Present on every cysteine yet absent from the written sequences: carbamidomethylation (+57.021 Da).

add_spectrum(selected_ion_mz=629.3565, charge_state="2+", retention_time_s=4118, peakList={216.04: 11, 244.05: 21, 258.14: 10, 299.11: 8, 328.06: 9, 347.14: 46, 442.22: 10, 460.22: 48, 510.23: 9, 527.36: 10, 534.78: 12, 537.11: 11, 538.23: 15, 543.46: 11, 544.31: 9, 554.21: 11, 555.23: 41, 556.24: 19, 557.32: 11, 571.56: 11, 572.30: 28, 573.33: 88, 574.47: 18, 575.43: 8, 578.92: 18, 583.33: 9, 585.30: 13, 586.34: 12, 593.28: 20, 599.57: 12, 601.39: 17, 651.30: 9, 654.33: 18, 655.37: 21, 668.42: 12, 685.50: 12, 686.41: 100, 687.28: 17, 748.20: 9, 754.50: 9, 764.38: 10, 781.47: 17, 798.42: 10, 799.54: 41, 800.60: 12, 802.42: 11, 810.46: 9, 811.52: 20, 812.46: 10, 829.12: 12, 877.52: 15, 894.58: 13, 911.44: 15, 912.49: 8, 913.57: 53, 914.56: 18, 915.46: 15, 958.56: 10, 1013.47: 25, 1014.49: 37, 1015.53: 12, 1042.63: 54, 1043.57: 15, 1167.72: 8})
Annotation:
347.14 → y3 +AEK
460.22 → y4 +I
573.33 → y5 +L
686.41 → y6 +I
799.54 → y7 +L
913.57 → y8 +N
1042.63 → y9 +E
578.92 → y10^2 +N
216.04 → b2 +TN
572.30 → b5 +ENL
798.42 → b7 +IL
911.44 → b8 +I
258.14 → y2-H2O
328.06 → b3-NH3
554.21 → b5-H2O
555.23 → b5-NH3
442.22 → b4-NH3 or y4-H2O
781.47 → y7-H2O or b7-NH3
556.24 → b5-NH3 M+1
574.47 → y5 M+1
687.28 → y6 M+1
800.60 → y7 M+1
912.49 → b8 M+1
914.56 → y8 M+1
1043.57 → y9 M+1
ID: TNENLILIAEK
Confidence: 99%
Mods: none | Precursor mass error: +0.7 ppm | Explained intensity: 58% | Bond coverage: 8 of 10 | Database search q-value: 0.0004 | From protein: RAP domain-containing protein (mhp067, Q601Y4) | Residues: 1377-1387 | Protein's organism: Mesomycoplasma hyopneumoniae | Observed mass: 1256.698 Da

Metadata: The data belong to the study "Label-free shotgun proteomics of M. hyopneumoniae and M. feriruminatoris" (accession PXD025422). Species in the dataset: Mesomycoplasma hyopneumoniae 232 and Mycoplasma feriruminatoris. Washed cell pellets lysed in urea or SDS (FASP) buffer, reduced, alkylated, digested with Lys-C then trypsin, C18 desalted; nanoLC C18 120 min gradient on LTQ-Orbitrap Velos Pro, positive DDA top-20 CID. Sample conditions: strain: 232; material: cells; medium: Hayflick medium without glucose with 0.5% sodium pyruvate; time: 48 h growth. Digestion: trypsin. Instrument used: LTQ Orbitrap Velos. Fragmentation used: CID. Fragments were measured at unit resolution, so match them within 0.5 m/z.